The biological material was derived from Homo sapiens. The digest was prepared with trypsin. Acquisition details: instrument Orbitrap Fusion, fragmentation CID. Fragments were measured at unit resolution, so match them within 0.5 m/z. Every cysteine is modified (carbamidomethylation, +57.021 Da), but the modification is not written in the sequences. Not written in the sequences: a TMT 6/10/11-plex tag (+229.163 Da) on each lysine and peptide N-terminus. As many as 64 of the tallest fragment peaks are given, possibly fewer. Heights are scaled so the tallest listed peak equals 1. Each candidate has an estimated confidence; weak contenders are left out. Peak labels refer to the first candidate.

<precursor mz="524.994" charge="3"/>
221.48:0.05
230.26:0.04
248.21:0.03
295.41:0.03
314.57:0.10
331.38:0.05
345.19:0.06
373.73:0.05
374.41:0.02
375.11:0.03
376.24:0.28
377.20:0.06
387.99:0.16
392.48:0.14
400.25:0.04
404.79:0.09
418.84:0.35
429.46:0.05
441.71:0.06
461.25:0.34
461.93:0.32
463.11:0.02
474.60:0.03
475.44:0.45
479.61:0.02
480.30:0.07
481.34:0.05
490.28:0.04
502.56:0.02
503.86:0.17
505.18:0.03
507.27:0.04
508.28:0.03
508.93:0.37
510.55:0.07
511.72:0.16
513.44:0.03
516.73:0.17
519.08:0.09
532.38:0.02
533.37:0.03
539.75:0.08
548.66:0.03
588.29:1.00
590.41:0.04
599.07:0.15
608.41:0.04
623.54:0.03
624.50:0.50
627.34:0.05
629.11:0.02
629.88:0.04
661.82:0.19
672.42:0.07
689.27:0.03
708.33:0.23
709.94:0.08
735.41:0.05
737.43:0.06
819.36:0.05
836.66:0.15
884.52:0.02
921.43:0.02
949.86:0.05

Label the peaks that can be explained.
y1 (376.24) | y1 13C (377.20) | b5 2+ (418.84) | b6 2+ (475.44) | precursor-H2O 3+ (519.08) | b3 (590.41) | y3 (624.50) | y4 (737.43) | b5 (836.66) | y5 (884.52)

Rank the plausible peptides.
RGFVFITFK
Estimated confidence: almost certain

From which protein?
Heterogeneous nuclear ribonucleoprotein A/B (HNRNPAB, Q99729), residues 195 to 203.

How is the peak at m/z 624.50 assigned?
That peak, m/z 624.50, is y3: the last 3 residues (TFK), charge 1+.